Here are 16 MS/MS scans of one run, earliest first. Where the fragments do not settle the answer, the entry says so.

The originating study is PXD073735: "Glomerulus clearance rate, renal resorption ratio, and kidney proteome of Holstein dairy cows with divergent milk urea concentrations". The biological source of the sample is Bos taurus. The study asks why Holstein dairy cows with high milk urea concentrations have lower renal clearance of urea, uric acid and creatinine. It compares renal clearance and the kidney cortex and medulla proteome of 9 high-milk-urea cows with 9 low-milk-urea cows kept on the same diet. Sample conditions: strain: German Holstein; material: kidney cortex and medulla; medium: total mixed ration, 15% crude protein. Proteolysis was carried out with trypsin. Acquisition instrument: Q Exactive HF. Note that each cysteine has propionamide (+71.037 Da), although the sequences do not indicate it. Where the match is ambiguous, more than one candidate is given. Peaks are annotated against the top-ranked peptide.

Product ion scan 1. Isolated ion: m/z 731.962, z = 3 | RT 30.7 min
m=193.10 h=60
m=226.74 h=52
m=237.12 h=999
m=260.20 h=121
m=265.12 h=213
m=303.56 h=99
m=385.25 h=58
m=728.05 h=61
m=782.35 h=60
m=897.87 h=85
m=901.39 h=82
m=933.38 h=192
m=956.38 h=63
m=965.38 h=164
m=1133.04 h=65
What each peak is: 260.20 [y2]; 782.35 [y6]; 965.38 [y16++]; 265.12 [b2]; 933.38 [y16-CH4SO++]; 956.38 [y16-H2O++]; 237.12 [a2]
Putative IDs:
1. TYAGMM[Oxidation]HSSCQQEM[Oxidation]MDIK 15%
2. TYAGM[Oxidation]MHSSCQQEM[Oxidation]MDIK 10%
3. TYAGMM[Oxidation]HSSCQQEMM[Oxidation]DIK 10%
4. TYAGM[Oxidation]MHSSCQQEMM[Oxidation]DIK 10%

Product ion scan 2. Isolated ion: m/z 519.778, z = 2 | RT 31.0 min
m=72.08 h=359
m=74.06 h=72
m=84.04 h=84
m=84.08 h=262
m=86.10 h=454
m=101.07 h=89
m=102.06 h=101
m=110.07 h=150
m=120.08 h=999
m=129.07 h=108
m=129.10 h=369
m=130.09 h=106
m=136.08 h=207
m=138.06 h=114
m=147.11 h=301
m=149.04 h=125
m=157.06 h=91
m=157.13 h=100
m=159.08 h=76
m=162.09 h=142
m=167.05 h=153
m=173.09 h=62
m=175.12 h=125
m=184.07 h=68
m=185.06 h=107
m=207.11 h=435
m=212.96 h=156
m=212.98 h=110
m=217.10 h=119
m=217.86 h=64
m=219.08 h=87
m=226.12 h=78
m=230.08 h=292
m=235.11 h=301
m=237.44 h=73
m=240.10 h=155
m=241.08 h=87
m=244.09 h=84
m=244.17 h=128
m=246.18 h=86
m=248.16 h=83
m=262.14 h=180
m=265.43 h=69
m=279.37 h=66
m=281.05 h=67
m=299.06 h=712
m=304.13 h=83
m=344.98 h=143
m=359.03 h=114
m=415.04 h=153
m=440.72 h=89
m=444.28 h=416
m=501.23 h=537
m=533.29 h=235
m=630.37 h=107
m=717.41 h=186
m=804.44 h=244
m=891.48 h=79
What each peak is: -
Putative IDs: unidentified

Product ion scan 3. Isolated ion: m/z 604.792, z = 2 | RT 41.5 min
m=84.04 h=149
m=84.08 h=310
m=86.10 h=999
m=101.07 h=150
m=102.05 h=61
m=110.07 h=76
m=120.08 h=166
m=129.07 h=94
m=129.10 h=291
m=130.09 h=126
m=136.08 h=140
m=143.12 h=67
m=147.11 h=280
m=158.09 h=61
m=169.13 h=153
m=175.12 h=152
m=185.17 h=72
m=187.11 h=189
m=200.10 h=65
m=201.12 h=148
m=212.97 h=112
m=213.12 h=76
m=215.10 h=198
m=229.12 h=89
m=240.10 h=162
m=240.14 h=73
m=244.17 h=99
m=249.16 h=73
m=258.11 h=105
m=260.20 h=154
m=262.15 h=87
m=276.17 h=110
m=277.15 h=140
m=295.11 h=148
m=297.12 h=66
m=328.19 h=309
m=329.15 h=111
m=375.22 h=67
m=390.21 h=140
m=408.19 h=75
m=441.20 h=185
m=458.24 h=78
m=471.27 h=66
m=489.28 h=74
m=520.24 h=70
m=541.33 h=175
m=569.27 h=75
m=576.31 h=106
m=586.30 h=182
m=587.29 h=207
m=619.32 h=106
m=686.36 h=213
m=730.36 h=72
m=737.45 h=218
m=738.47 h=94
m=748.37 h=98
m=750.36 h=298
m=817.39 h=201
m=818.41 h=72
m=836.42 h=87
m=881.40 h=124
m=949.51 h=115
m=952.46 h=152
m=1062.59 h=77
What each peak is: 175.12 [y1]; 276.17 [y2]; 390.21 [y3]; 489.28 [y4]; 750.36 [y6]; 881.40 [y7]; 441.20 [y7++]; 215.10 [b2]; 328.19 [b3]; 158.09 [y1-NH3]; 471.27 [y4-H2O]; 586.30 [y5-NH3]; 686.36 [y6-CH4SO]; 187.11 [a2]; 86.10 [immonium L/I]
Putative IDs:
1. VDLMM[Oxidation]NVNTR 98%

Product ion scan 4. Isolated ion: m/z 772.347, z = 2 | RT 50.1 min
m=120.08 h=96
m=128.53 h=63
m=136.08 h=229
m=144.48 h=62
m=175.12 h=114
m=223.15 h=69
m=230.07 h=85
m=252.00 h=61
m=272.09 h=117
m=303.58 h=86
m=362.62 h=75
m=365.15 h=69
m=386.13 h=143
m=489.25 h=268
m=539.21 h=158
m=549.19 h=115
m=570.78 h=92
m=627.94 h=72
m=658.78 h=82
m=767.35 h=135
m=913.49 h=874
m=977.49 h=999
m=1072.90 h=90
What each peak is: 175.12 [y1]; 767.35 [y6]; 977.49 [y8]; 489.25 [y8++]; 570.78 [y9++]; 913.49 [y8-CH4SO]; 272.09 [b3-H2O]; 386.13 [b5-H2O]; 549.19 [b6-H2O]; 136.08 [immonium Y]
Putative IDs:
1. SSDGGYPLNMM[Oxidation]VTR 50%
2. SSDGGYPLNM[Oxidation]MVTR 40%

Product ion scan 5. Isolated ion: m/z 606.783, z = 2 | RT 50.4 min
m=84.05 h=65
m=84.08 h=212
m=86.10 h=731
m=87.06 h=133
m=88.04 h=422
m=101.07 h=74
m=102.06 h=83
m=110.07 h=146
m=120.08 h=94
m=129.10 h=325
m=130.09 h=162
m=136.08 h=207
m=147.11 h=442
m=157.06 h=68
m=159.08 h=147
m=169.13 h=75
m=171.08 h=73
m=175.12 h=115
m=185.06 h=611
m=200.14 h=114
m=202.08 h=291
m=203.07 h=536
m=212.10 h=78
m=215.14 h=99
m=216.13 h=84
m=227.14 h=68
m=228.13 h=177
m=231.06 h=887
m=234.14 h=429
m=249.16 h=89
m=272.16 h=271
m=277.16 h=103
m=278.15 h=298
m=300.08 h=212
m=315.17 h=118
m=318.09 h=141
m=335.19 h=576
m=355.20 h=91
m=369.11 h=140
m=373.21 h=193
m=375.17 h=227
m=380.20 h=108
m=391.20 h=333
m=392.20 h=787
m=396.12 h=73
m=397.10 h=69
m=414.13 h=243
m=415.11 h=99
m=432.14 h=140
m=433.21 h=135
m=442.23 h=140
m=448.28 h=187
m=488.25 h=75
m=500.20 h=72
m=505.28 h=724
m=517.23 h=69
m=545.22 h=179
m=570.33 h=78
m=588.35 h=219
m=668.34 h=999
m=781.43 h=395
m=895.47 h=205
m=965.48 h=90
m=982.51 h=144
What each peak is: 147.11 [y1]; 278.15 [y2]; 392.20 [y3]; 505.28 [y4]; 668.34 [y5]; 781.43 [y6]; 895.47 [y7]; 982.51 [y8]; 231.06 [b2]; 318.09 [b3]; 432.14 [b4]; 545.22 [b5]; 129.10 [y1-H2O]; 130.09 [y1-NH3]; 375.17 [y3-NH3]; 488.25 [y4-NH3]; 965.48 [y8-NH3]; 300.08 [b3-H2O]; 414.13 [b4-H2O]; 415.11 [b4-NH3]; 88.04 [a1]; 203.07 [a2]; 517.23 [a5]; 200.14 [internal NL-CO]; 202.08 [internal SN]; 228.13 [internal NL]; 249.16 [internal LY-CO]; 277.16 [internal LY]; 315.17 [internal SNL]; 391.20 [internal NLY]; 84.08 [immonium K-NH3]; 86.10 [immonium L/I]; 87.06 [immonium N]; 136.08 [immonium Y]
Putative IDs:
1. DDSNLYINMK 99%

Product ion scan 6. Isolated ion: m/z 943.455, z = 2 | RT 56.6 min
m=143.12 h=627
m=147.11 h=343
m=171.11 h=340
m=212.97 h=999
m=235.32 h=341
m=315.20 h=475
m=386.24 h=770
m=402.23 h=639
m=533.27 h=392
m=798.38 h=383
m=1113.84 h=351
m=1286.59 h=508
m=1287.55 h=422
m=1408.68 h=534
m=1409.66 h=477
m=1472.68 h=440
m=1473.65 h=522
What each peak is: 147.11 [y1]; 315.20 [y3]; 402.23 [y4]; 533.27 [y5]; 1286.59 [y11]; 1472.68 [y13]; 171.11 [b2]; 1408.68 [y13-CH4SO]; 143.12 [a2]
Putative IDs:
1. GISGVSVDM[Oxidation]NITYMSPAK 85%

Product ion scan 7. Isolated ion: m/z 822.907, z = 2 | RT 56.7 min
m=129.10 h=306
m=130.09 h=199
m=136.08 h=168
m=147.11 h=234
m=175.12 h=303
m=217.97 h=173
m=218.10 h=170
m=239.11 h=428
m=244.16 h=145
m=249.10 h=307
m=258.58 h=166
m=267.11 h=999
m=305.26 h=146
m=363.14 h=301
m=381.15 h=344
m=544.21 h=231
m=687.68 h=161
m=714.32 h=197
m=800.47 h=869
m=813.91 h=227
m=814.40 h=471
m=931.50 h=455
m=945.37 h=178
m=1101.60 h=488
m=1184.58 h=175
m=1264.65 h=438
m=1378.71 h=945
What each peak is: 175.12 [y1]; 800.47 [y7]; 931.50 [y8]; 1101.60 [y10]; 1264.65 [y11]; 1378.71 [y12]; 267.11 [b2]; 381.15 [b3]; 544.21 [b4]; 714.32 [b6]; 249.10 [b2-H2O]; 363.14 [b3-H2O]; 239.11 [a2]; 813.91 [precursor-H2O++]; 814.40 [precursor-NH3++]; 136.08 [immonium Y]
Putative IDs:
1. HENYGLMPLNSTLR 90%

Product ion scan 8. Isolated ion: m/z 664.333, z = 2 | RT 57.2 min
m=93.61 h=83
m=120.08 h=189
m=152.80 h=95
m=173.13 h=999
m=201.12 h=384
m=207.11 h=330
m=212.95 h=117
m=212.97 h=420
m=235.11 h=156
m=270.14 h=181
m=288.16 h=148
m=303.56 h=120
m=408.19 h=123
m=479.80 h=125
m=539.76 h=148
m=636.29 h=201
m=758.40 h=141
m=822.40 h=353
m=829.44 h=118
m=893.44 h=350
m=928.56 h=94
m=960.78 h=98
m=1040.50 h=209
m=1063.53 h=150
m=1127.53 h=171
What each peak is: 408.19 [y3]; 636.29 [y5]; 822.40 [y7]; 893.44 [y8]; 1040.50 [y9]; 1127.53 [y10]; 201.12 [b2]; 288.16 [b3]; 758.40 [y7-CH4SO]; 829.44 [y8-CH4SO]; 1063.53 [y10-CH4SO]; 270.14 [b3-H2O]; 173.13 [a2]; 207.11 [internal SF-CO]; 235.11 [internal SF]; 120.08 [immonium F]
Putative IDs:
1. SLSFASVDLM[Oxidation]NK 99%

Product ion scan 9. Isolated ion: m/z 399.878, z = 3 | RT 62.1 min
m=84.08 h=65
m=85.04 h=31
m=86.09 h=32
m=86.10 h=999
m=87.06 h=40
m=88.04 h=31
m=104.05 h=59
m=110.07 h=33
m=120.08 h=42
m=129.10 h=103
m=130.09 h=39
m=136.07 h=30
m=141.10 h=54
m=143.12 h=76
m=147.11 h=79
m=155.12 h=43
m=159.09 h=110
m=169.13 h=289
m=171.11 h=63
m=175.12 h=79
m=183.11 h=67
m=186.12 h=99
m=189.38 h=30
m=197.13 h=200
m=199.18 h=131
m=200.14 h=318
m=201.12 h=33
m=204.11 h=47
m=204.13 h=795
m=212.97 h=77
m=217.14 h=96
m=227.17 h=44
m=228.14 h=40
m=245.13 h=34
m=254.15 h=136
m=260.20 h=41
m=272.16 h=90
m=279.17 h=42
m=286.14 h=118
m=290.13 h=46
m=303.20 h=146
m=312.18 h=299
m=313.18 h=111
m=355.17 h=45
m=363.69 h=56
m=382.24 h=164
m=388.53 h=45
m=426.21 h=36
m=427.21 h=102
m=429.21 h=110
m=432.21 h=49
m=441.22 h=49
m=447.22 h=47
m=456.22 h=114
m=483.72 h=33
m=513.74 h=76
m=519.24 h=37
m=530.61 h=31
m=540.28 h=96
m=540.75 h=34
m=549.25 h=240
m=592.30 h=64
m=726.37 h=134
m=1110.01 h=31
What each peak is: 175.12 [y1]; 312.18 [y2]; 427.21 [y3]; 540.28 [y4]; 726.37 [y5]; 363.69 [y5++]; 429.21 [y6++]; 228.14 [b2]; 355.17 [y5-NH3++]; 87.06 [a1]; 200.14 [a2]; 86.10 [immonium L/I]; 88.04 [immonium D]; 104.05 [immonium M]; 110.07 [immonium H]; 159.09 [immonium W]
Putative IDs:
1. NIIMWLDHR 99%

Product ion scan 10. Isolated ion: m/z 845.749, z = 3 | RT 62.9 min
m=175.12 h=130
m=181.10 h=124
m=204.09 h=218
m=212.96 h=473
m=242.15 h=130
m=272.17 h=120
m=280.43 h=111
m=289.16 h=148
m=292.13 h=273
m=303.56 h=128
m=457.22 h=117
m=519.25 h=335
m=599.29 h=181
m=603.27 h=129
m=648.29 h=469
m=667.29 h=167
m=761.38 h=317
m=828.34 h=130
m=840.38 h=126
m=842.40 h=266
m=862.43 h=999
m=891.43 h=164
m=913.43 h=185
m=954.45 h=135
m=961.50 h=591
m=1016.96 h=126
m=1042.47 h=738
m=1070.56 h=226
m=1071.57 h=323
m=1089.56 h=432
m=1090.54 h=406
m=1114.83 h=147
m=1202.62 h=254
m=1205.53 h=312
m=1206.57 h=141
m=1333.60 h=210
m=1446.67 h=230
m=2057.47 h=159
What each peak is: 175.12 [y1]; 289.16 [y2]; 519.25 [y4]; 648.29 [y5]; 761.38 [y6]; 862.43 [y7]; 961.50 [y8]; 1089.56 [y9]; 1202.62 [y10]; 842.40 [b7]; 913.43 [b8]; 457.22 [b8++]; 1042.47 [b9]; 1205.53 [b10]; 603.27 [b10++]; 1333.60 [b11]; 667.29 [b11++]; 1446.67 [b12]; 242.15 [internal QL]; 292.13 [internal YQ]
Putative IDs:
1. ALDREEQAEYQLQVTLETENR 99%

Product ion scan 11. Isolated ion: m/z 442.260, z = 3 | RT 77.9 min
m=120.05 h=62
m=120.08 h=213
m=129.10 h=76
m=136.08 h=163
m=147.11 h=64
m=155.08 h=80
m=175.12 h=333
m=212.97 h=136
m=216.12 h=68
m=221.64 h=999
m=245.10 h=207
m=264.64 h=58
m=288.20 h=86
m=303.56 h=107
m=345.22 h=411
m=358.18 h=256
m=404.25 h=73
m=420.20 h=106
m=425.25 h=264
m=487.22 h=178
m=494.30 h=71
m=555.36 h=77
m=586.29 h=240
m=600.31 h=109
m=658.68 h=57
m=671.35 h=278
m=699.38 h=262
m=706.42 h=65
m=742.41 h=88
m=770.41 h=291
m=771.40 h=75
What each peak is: 175.12 [y1]; 288.20 [y2]; 345.22 [y3]; 221.64 [y4++]; 555.36 [y5]; 586.29 [b5]; 699.38 [b6]; 770.41 [b7]; 425.25 [y4-NH3]; 742.41 [a7]; 155.08 [internal PG]; 245.10 [internal PM[Oxidation]]; 358.18 [internal PM[Oxidation]L]; 487.22 [internal PM[Oxidation]LE]; 600.31 [internal PM[Oxidation]LEL]
Putative IDs:
1. VPM[Oxidation]LELALPGLR 99%

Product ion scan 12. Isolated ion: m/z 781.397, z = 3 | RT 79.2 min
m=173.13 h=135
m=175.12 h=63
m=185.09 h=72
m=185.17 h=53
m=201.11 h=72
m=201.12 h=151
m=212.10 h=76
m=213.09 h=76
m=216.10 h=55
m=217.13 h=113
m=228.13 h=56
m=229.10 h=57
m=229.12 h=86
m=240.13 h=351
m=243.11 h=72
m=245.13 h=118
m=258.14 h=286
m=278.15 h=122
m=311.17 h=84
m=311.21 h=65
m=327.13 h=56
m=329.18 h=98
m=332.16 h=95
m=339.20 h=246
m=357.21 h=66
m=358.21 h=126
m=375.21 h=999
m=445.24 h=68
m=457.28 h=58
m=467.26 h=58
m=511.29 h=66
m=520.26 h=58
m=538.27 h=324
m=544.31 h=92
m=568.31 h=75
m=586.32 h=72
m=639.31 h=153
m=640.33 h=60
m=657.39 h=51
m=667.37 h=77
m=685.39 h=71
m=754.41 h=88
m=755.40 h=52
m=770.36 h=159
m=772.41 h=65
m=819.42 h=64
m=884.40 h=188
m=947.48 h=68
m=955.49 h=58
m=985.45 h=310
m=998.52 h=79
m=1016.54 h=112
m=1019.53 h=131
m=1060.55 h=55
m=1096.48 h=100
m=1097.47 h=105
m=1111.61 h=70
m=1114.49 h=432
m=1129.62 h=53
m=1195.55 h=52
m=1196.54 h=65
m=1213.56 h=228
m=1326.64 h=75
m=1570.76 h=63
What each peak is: 278.15 [y2]; 375.21 [y3]; 538.27 [y4]; 639.31 [y5]; 770.36 [y6]; 884.40 [y7]; 985.45 [y8]; 1114.49 [y9]; 1213.56 [y10]; 1326.64 [y11]; 1570.76 [y13]; 258.14 [b3]; 357.21 [b4]; 586.32 [b6]; 685.39 [b7]; 772.41 [b8]; 1016.54 [b10]; 1129.62 [b11]; 520.26 [y4-H2O]; 1096.48 [y9-H2O]; 1097.47 [y9-NH3]; 1195.55 [y10-H2O]; 1196.54 [y10-NH3]; 240.13 [b3-H2O]; 339.20 [b4-H2O]; 467.26 [b5-H2O]; 568.31 [b6-H2O]; 667.37 [b7-H2O]; 754.41 [b8-H2O]; 998.52 [b10-H2O]; 1111.61 [b11-H2O]; 657.39 [a7]; 173.13 [internal VT-CO]; 185.09 [internal SP]; 201.11 [internal PM-CO]; 201.12 [internal VT]; 216.10 [internal TN]; 217.13 [internal PF-CO]; 228.13 [internal VQ]; 229.10 [internal PM]; 245.13 [internal PF]; 311.17 [internal TVQ-H2O]; 329.18 [internal TVQ]; 332.16 [internal SPF]; 358.21 [internal PFL]; 445.24 [internal SPFL]; 457.28 [internal PFLV]
Putative IDs:
1. GVTVQTVSPFLVETNMTYPMK 99%

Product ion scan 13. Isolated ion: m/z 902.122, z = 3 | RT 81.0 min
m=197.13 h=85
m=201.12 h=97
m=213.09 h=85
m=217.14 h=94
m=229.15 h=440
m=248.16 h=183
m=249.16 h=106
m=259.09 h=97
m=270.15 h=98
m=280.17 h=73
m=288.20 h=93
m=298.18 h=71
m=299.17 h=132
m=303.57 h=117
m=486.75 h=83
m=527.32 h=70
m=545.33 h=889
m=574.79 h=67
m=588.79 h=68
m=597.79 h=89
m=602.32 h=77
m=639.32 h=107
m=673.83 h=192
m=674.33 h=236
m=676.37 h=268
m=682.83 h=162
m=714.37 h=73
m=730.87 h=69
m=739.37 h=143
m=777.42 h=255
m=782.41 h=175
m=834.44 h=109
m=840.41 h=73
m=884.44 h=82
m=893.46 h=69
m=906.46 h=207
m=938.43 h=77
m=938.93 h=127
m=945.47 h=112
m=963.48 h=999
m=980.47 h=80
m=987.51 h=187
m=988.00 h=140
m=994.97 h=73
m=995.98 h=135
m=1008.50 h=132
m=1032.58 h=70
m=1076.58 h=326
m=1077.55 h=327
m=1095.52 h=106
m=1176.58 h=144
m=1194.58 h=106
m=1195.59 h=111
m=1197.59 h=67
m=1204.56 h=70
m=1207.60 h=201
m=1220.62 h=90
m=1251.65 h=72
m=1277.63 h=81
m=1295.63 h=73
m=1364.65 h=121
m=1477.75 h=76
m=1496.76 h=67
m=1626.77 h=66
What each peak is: 248.16 [y2]; 545.33 [y5]; 676.37 [y6]; 777.42 [y7]; 299.17 [b3]; 834.44 [b8]; 1008.50 [b9]; 1095.52 [b10]; 1194.58 [b11]; 597.79 [b11++]; 1295.63 [b12]; 527.32 [y5-H2O]; 840.41 [y16-NH3++]; 1176.58 [b11-H2O]; 588.79 [b11-H2O++]; 1277.63 [b12-H2O]; 639.32 [b12-H2O++]; 1364.65 [b13-H2O]; 682.83 [b13-H2O++]; 1477.75 [b14-H2O]; 739.37 [b14-H2O++]; 280.17 [internal PSI-H2O]; 298.18 [internal PSI]; 1195.59 [b11 M+1]
Putative IDs:
1. GLQVVEHACSVTSLM[Oxidation]LGDTMPSITK 90%

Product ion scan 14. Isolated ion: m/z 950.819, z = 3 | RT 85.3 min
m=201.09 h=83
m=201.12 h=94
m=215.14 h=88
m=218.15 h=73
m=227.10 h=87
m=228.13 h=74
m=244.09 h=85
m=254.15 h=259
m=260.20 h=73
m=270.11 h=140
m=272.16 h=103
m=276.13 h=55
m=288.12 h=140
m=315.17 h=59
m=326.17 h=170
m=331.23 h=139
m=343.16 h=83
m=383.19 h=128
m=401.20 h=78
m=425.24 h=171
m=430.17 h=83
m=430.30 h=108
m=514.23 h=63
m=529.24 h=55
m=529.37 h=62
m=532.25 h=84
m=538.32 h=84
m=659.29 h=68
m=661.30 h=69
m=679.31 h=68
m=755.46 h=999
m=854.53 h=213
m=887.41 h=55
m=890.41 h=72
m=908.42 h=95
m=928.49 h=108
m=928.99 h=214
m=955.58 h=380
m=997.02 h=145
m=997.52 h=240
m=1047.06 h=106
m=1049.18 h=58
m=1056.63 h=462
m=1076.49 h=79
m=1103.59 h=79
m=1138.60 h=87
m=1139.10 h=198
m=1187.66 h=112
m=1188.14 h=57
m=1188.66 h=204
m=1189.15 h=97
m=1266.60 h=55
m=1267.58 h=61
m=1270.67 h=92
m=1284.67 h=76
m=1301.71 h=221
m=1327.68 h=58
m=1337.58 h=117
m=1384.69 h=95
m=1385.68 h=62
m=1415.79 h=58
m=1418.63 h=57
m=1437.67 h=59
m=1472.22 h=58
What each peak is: 218.15 [y2]; 331.23 [y3]; 430.30 [y4]; 529.37 [y5]; 755.46 [y7]; 854.53 [y8]; 955.58 [y9]; 1056.63 [y10]; 1187.66 [y11]; 1301.71 [y12]; 201.09 [b2]; 288.12 [b3]; 401.20 [b4]; 532.25 [b5]; 679.31 [b6]; 908.42 [b8]; 1337.58 [b12]; 201.12 [y2-NH3]; 1284.67 [y12-NH3]; 270.11 [b3-H2O]; 383.19 [b4-H2O]; 514.23 [b5-H2O]; 661.30 [b6-H2O]; 890.41 [b8-H2O]; 1076.49 [b9-H2O]; 1418.63 [b13-H2O]; 227.10 [internal PE]; 228.13 [internal IN]; 244.09 [internal GAD]; 276.13 [internal FQ]; 326.17 [internal VPE]; 343.16 [internal GADV]; 425.24 [internal VPEV]; 430.17 [internal WGAD]; 538.32 [internal PEVVL]
Putative IDs:
1. AESIMFQTWGADVINMTTVPEVVLAK 99%

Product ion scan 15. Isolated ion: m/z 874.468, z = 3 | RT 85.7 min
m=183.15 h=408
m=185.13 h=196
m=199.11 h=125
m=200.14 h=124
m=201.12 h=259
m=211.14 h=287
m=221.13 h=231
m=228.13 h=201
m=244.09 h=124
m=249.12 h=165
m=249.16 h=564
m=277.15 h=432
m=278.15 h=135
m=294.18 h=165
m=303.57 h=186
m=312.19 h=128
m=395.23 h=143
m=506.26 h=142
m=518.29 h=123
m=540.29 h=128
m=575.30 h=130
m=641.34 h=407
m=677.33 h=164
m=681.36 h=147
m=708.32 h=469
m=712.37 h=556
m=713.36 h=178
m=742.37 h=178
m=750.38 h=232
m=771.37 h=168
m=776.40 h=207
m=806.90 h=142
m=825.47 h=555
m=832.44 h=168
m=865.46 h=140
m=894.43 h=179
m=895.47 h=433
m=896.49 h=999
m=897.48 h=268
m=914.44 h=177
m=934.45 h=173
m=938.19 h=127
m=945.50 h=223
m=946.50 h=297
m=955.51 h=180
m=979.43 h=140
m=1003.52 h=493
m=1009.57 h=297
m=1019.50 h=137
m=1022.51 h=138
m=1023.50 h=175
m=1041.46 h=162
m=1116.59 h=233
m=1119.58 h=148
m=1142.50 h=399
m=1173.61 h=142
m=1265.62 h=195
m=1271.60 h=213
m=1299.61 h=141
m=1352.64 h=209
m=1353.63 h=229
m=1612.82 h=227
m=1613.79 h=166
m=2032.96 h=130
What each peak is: 540.29 [y4]; 641.34 [y5]; 712.37 [y6]; 825.47 [y7]; 896.49 [y8]; 1009.57 [y9]; 895.47 [y17++]; 1116.59 [y21++]; 277.15 [b2]; 832.44 [b7]; 771.37 [b14++]; 1612.82 [b15]; 806.90 [b15++]; 955.51 [b18++]; 946.50 [b18-H2O++]; 249.16 [a2]
Putative IDs:
1. YLLSFAHPPSADLEAIALATLHDR 90%

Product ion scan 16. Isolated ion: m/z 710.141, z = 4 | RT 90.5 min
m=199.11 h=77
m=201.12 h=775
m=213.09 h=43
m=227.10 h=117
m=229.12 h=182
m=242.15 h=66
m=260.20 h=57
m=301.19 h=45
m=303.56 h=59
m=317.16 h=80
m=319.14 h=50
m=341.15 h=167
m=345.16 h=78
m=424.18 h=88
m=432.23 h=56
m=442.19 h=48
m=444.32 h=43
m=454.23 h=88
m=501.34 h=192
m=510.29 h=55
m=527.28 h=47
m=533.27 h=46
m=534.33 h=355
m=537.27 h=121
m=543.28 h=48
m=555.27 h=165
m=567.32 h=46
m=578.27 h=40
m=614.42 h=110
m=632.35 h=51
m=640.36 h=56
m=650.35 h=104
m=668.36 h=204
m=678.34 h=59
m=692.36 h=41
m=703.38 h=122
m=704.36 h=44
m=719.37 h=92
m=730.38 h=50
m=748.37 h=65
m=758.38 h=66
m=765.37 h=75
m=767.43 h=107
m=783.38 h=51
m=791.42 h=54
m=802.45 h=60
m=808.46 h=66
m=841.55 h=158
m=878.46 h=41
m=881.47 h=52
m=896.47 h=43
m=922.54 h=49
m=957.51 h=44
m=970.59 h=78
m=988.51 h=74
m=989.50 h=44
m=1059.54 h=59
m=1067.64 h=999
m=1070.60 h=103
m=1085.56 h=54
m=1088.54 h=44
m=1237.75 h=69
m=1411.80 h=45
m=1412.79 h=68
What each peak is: 260.20 [y2]; 444.32 [y4]; 501.34 [y5]; 614.42 [y6]; 841.55 [y8]; 970.59 [y9]; 1067.64 [y10]; 534.33 [y10++]; 1237.75 [y12]; 1411.80 [y13]; 229.12 [b2]; 783.38 [b8]; 896.47 [b9]; 765.37 [b8-H2O]; 878.46 [b9-H2O]; 201.12 [a2]; 199.11 [internal PE-CO]; 213.09 [internal PD]; 227.10 [internal PE]; 242.15 [internal IGA]; 319.14 [internal GGFG]; 341.15 [internal PEN]; 345.16 [internal GLC]; 442.19 [internal PDGAT]; 454.23 [internal IPEN]
Putative IDs:
1. DIPDGATILVGGFGLCGIPENLIGALLK 90%